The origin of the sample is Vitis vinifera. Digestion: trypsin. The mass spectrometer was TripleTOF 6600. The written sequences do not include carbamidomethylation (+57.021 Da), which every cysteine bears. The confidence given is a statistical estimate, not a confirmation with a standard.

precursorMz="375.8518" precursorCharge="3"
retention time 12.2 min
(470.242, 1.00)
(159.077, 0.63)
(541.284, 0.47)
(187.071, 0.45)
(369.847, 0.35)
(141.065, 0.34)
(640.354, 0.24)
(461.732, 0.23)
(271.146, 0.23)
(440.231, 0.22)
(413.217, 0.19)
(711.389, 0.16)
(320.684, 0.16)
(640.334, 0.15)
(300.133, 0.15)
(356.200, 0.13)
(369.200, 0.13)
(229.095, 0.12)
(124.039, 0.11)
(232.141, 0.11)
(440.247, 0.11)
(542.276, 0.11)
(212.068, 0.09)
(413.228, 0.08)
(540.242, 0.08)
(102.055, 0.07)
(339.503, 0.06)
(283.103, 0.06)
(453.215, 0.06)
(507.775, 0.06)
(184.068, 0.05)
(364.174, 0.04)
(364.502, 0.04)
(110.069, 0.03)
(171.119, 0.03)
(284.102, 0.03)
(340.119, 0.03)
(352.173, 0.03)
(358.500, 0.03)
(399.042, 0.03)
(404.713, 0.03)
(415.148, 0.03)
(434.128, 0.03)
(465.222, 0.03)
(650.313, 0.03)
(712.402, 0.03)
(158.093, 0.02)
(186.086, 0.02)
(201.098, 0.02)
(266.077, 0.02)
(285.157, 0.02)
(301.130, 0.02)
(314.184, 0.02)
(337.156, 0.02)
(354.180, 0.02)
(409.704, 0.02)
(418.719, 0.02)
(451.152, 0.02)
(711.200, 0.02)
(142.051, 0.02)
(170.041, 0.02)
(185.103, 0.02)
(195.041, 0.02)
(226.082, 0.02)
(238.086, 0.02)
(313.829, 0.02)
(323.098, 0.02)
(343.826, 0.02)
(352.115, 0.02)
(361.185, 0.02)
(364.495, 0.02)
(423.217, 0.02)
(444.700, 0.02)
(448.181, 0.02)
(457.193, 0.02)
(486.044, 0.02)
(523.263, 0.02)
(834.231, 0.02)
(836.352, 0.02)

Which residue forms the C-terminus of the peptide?
R, that is, arginine.

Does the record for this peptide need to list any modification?
The answer is no.

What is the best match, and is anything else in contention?
GENNAVTAHGR
How sure: very high, 99%
Alternative assignments: none in contention

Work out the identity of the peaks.
y(2) 232.141; y(3) 369.200; y(3)^2 185.103; y(4) 440.231; y(5) 541.284; y(5)^2 271.146; y(6) 640.354; y(6)^2 320.684; y(7) 711.389; y(7)^2 356.200; y(8)^2 413.217; y(9)^2 470.242; y(9)^3 313.829; b(2) 187.071; y(1)-17 158.093; y(3)-17 352.173; y(4)-17 423.217; y(8)-17^2 404.713; y(9)-17^2 461.732; b(3)-18 283.103; a(2) 159.077; precursor-18^3 369.847; int(NA) 186.086; int(NN-28) 201.098; int(NN) 229.095; int(NAV) 285.157; int(NNA) 300.133; imm. E 102.055; imm. H 110.069; y(7) 13C 712.402